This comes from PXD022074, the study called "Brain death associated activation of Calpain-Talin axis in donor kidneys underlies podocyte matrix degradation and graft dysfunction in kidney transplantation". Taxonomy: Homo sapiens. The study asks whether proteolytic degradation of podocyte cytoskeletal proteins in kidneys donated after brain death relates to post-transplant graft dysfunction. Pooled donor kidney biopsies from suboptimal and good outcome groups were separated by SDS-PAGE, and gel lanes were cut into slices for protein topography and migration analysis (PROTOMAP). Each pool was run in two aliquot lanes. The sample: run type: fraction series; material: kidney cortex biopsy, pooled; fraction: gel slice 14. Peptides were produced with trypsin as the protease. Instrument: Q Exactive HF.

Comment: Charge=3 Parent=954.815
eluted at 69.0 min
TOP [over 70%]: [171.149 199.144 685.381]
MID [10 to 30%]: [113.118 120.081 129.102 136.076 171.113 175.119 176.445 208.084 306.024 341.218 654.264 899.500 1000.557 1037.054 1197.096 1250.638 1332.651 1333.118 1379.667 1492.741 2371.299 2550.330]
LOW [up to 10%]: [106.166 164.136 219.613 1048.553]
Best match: VVANSGFDVLC[Carbamidomethyl]HALESYTTLPYHLR - 90%
Mods: carbamidomethylation on C11
Monoisotopic mass: 2861.4170 Da
Explained intensity: 63%
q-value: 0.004
Ions assigned: 120.081 -> F immonium, 136.076 -> Y immonium, 171.113 -> internal VA, 171.149 -> a2, 175.119 -> y1, 199.144 -> b2, 685.381 -> y5, 899.500 -> y7, 1000.557 -> y8, 1250.638 -> y10, 1332.651 -> y23^2+